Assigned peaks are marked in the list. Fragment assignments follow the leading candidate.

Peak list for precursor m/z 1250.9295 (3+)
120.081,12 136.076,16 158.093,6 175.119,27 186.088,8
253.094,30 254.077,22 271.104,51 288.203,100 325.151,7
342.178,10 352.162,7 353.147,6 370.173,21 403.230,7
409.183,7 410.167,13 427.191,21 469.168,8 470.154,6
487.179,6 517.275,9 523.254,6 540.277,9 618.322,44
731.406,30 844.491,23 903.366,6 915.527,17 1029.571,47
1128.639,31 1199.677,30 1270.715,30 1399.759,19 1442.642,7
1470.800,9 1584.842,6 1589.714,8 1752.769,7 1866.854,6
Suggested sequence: not identified
Observed mass: 3749.767 Da

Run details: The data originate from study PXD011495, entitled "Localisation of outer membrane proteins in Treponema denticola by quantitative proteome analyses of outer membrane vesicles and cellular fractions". In terms of species, the sample is from Treponema denticola ATCC 35405. Sample conditions: strain: ATCC 35405. Proteins were digested with trypsin. Instrument and fragmentation method: Q Exactive, HCD.